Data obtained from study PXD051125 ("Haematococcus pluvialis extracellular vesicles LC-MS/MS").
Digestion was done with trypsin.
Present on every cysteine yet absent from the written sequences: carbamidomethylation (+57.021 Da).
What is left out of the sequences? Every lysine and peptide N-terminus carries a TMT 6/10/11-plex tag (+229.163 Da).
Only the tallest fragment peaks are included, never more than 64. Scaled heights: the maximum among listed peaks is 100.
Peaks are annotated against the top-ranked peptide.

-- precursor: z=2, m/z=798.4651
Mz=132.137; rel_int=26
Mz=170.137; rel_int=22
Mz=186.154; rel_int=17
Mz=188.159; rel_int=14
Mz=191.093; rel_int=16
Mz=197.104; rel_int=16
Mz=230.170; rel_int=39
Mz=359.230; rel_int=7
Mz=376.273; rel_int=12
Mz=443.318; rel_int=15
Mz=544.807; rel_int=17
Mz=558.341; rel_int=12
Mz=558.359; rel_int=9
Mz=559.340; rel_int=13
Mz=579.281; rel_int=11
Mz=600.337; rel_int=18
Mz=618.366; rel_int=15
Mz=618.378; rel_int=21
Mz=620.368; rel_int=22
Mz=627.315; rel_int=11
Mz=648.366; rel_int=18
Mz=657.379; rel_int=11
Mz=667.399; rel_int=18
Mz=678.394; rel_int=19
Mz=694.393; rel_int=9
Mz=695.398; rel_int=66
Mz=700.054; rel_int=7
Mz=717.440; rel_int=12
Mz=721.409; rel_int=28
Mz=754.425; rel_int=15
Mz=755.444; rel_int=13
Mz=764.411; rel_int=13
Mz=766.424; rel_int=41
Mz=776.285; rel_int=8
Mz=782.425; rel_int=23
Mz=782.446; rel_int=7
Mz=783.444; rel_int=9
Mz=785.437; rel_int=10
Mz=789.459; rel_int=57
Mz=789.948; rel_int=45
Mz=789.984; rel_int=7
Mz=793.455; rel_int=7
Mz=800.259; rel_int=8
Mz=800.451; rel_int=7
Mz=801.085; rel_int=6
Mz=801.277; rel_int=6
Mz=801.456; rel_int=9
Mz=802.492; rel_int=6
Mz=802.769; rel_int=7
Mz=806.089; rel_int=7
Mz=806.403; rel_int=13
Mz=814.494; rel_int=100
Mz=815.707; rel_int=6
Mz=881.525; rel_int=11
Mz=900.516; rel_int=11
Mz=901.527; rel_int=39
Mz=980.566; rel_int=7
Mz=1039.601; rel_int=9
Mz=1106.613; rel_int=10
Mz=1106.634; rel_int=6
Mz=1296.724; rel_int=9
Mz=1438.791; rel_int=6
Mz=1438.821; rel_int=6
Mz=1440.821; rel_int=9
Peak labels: 814.494 [y6+], 695.398 [b5+], 789.459 [precursor-H2O++], 789.948 [precursor-NH3++], 230.170 [cleaved tag], 901.527 [y7+], 782.425 [b6+], 618.378 [y4+], 648.366 [y11++], 544.807 [b9-H2O++], 443.318 [a3+], 764.411 [b6-H2O+], 558.341 [b4+], 717.440 [y5+], 376.273 [y1+], 1106.613 [b9+]
Peptide: AGLSHSPVQGGK
Certainty: 0.99
Mods: only the fixed ones; Chemical formula: C64[13C]8H120N18[15N]2O20; Precursor error: -2.5 ppm; Matched intensity: 47%; Neutral mass: 1594.916 Da; Residues whose order the peaks leave open: G2-S4